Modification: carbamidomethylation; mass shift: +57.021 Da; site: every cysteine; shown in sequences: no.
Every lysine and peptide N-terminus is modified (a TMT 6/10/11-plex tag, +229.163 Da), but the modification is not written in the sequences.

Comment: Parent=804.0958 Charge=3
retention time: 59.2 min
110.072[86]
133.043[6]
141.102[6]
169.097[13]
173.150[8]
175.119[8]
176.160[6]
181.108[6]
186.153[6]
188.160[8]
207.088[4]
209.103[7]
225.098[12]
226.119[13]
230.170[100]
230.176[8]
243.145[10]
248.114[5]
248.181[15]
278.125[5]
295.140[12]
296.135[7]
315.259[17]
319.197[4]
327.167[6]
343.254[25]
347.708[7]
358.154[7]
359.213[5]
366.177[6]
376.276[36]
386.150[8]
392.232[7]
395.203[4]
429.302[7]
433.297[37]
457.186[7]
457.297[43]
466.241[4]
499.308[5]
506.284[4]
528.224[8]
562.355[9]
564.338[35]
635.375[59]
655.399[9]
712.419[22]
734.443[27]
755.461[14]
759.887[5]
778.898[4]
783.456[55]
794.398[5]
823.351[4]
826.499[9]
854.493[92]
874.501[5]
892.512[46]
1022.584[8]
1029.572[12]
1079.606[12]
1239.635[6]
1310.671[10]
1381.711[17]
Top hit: LNPTGAAPAGCAAHSAVAMGK
Posterior probability: 99%
Close rivals: -
PTMs: only the fixed ones
Monoisotopic mass: 2409.2663 Da
Backbone bonds with an ion: 17 of 20
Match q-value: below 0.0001
Protein match: Rab9 effector protein with kelch motifs (RABEPK, Q7Z6M1)
Organism: Homo sapiens
Residues whose order the peaks leave open: P3-T4, P8-A9, S15-A16
Peak labels:
mz,ion
230.170,cleaved tag
854.493,b7
110.072,immonium H
635.375,y4
783.456,b6
892.512,y7
457.297,b2
433.297,y2
376.276,y1
564.338,y3
734.443,y5
343.254,b1
712.419,b5
1381.711,b13
315.259,a1
755.461,a6
226.119,internal-PAG
169.097,internal-AP
225.098,internal-HS
1079.606,b10
1029.572,y8
1310.671,b12
655.399,b4
826.499,a7
528.224,internal-PAGCAA
1022.584,b9
386.150,internal-PAGC
296.135,internal-AHS
429.302,a2
209.103,internal-AH
457.186,internal-PAGCA
141.102,internal-AP-CO
1239.635,b11
327.167,internal-PTGA
133.043,immonium C(cam)
181.108,internal-AH-CO
794.398,b15-H2O 2+
759.887,b14 2+
874.501,y7-H2O
359.213,y5-NH3 2+
278.125,internal-AHS-H2O
207.088,internal-HS-H2O
778.898,y14 2+
395.203,internal-HSAV
506.284,y8-H2O 2+

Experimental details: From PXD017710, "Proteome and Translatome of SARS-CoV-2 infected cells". The specimen is from Homo sapiens. Sample details: run type: fraction series; material: cells; fraction: 6. The peptides result from digestion with trypsin. Acquired on Q Exactive HF with HCD.